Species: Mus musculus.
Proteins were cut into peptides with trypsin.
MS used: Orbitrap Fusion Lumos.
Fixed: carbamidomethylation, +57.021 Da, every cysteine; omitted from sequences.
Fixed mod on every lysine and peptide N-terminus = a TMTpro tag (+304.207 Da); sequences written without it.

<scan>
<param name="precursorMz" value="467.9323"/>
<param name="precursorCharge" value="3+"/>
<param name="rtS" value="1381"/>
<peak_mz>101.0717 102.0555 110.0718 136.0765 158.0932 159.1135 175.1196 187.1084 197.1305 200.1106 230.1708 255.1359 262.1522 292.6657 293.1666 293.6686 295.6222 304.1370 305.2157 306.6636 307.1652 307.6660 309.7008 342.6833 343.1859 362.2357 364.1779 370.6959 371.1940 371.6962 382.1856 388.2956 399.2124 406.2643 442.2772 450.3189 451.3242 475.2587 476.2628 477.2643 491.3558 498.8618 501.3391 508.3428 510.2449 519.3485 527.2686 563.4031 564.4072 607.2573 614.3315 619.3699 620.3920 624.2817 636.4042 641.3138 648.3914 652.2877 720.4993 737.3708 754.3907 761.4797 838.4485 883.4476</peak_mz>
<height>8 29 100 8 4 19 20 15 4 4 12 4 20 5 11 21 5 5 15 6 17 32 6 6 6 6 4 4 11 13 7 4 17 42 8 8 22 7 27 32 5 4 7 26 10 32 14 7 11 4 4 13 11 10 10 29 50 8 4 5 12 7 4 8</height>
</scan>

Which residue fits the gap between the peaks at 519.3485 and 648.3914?
The gap equals 129.0429 and corresponds to glutamate (E), which has a residue mass of 129.0426.

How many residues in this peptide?
The peptide is 9 residues long.

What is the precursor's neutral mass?
It is 1400.775 Da, since (m/z − 1.00728) × 3 gives that value.

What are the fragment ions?
175.12  y1 +R
262.15  y2 +S
399.21  y3 +H
200.11  y3 2+
527.27  y4 +Q
641.31  y5 +N
754.39  y6 +L
883.45  y7 +E
406.26  b1 +T
519.35  b2 +L
648.39  b3 +E
761.48  b4 +L
614.33  b8 2+
158.09  y1-NH3
382.19  y3-NH3
510.24  y4-NH3
255.14  y4-H2O 2+
624.28  y5-NH3
737.37  y6-NH3
501.34  b2-H2O
491.36  a2
620.39  a3
101.07  Imm-Q
102.06  Imm-E
110.07  Imm-H
305.22  intact tag

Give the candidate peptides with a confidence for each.
1. TLELNQHSR | 99%